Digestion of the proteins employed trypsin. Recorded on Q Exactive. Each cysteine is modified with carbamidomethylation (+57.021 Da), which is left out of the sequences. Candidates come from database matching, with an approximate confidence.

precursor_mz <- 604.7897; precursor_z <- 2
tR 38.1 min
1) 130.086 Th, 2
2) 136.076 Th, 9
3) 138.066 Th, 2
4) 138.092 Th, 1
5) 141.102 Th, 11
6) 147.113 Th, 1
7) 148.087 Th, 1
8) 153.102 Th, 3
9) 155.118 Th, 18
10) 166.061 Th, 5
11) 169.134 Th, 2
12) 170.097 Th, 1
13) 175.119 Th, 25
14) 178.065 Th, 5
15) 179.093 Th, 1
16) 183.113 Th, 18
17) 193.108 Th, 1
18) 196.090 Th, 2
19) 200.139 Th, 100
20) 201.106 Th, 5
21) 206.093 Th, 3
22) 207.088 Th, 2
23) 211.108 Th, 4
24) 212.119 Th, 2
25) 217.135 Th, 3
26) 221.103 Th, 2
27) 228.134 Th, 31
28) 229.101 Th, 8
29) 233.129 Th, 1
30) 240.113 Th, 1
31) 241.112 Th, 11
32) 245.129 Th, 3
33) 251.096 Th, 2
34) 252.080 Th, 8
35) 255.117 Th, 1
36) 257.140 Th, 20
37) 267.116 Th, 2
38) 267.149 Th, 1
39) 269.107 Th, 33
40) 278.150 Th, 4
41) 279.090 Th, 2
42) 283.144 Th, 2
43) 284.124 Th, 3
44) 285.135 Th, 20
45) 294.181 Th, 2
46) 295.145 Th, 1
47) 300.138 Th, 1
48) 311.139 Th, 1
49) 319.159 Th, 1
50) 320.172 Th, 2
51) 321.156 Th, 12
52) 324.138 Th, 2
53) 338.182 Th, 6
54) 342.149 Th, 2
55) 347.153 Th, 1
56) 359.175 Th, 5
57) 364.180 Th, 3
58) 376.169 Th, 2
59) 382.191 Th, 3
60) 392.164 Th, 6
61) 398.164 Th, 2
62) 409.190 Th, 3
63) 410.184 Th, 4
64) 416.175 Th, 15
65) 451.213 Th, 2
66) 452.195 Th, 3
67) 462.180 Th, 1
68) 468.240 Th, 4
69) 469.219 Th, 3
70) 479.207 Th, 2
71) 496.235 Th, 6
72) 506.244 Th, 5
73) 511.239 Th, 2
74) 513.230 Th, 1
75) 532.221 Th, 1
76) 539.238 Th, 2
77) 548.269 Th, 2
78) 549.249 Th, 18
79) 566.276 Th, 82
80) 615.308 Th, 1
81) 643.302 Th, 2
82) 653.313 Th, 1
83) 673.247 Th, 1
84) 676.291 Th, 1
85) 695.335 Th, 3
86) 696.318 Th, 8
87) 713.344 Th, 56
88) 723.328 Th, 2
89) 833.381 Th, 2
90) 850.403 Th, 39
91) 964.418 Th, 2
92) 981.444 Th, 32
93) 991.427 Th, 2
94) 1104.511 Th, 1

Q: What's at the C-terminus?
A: R, arginine.

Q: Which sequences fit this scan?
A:
1) NIMHFPMYR (very strong, 99%)

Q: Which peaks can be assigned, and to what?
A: 136.076 is Imm-Y; 175.119 is y1; 200.139 is a2; 201.106 is internal-PM-CO; 211.108 is b2-NH3; 217.135 is internal-FP-CO; 228.134 is b2; 229.101 is internal-PM; 241.112 is internal-MH-CO; 245.129 is internal-FP; 257.140 is internal-HF-CO; 269.107 is internal-MH; 285.135 is internal-HF; 320.172 is y2-H2O; 321.156 is y2-NH3; 338.182 is y2; 342.149 is b3-NH3; 359.175 is b3; 376.169 is internal-FPM; 382.191 is internal-IMH; 392.164 is internal-PMY; 416.175 is internal-MHF; 451.213 is y3-H2O; 452.195 is y3-NH3; 468.240 is a4; 469.219 is y3; 479.207 is b4-NH3; 496.235 is b4; 513.230 is internal-MHFP; 548.269 is y4-H2O; 549.249 is y4-NH3; 566.276 is y4; 615.308 is a5; 643.302 is b5; 696.318 is y5-NH3; 713.344 is y5; 723.328 is b6-NH3; 833.381 is y6-NH3; 850.403 is y6; 964.418 is y7-NH3; 981.444 is y7

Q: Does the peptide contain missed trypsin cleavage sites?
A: Zero.

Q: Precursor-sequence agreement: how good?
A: Compared with the calculated m/z (604.7888), the error amounts to +1.5 ppm.

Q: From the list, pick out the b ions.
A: b2, b3, b4 and b5.